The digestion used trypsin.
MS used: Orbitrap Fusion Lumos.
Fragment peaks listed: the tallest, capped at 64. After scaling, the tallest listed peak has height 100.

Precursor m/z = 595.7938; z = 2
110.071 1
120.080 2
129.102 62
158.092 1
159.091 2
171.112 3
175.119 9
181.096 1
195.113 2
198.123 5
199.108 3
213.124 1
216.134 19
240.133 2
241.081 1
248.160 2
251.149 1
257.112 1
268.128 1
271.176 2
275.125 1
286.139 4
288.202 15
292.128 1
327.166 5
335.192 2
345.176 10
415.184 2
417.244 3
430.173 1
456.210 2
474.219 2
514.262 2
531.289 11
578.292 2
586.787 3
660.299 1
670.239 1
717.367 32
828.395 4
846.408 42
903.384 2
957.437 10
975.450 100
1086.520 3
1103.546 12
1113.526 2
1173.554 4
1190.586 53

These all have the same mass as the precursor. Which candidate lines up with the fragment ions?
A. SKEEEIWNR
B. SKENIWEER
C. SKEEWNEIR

Option C.

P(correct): 0.99
Identified fragments: 975.450 (y7) | 846.408 (y6) | 717.367 (y5) | 216.134 (b2) | 288.202 (y2) | 1103.546 (y8) | 531.289 (y4) | 957.437 (y7-18) | 345.176 (b3) | 175.119 (y1) | 327.166 (b3-18) | 198.123 (b2-18) | 828.395 (y6-18) | 1086.520 (y8-17) | 417.244 (y3) | 199.108 (b2-17) | 586.787 (p-18(2+)) | 903.384 (b7) | 159.091 (imm. W) | 474.219 (b4) | 514.262 (y4-17) | 271.176 (y2-17) | 456.210 (b4-18) | 158.092 (y1-17) | 430.173 (internal EWN) | 660.299 (b5)